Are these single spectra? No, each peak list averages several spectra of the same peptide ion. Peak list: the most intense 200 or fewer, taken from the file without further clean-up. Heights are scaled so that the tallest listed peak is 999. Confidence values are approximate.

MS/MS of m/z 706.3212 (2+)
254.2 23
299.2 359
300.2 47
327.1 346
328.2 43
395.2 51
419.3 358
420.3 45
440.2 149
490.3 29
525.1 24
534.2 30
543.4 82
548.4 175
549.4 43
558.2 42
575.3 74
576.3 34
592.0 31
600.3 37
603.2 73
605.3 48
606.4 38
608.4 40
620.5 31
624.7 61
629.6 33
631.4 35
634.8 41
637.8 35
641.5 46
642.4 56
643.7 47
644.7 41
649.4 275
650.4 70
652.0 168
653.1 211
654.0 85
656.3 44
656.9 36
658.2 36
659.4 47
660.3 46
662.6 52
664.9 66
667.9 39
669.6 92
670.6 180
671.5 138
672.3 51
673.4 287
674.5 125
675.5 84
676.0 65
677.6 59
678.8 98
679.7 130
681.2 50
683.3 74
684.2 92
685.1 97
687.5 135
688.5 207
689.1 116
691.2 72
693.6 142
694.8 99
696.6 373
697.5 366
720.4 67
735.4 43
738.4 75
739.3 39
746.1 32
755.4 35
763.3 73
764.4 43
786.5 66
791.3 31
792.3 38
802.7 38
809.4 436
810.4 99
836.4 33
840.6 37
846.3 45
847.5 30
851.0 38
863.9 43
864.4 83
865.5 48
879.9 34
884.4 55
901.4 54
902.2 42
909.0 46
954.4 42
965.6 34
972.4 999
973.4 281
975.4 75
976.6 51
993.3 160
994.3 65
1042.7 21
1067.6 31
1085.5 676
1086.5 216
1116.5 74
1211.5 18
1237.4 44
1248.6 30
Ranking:
1. YYIYC[Carbamidomethyl]TEPFR	99%
PTMs: carbamidomethylation on C5 | Chemical formula: C67H90N14O18S | Calculated mass: 1410.6278 Da
What each peak is: 299.2 = a2 | 327.1 = b2 | 419.3 = y3 | 420.3 = y3 iso1 | 440.2 = b3 | 543.4 = y8²⁺ | 548.4 = y4 | 549.4 = y4 iso1 | 575.3 = a4 | 603.2 = b4 | 631.4 = y5-H2O | 649.4 = y5 | 650.4 = y5 iso1 | 763.3 = b5 | 764.4 = b5 iso1 | 791.3 = y6-H2O | 792.3 = y6-NH3 | 809.4 = y6 | 810.4 = y6 iso1 | 836.4 = a6 | 846.3 = b6-H2O | 864.4 = b6 | 865.5 = b6 iso1 | 954.4 = y7-H2O | 972.4 = y7 | 973.4 = y7 iso1 | 975.4 = b7-H2O | 976.6 = b7-H2O iso1 | 993.3 = b7 | 994.3 = b7 iso1 | 1085.5 = y8 | 1086.5 = y8 iso1 | 1248.6 = y9

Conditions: Derived from Schizosaccharomyces pombe. The method of fragmentation was CID. Low-resolution MS/MS; allow 0.5 m/z on fragment masses.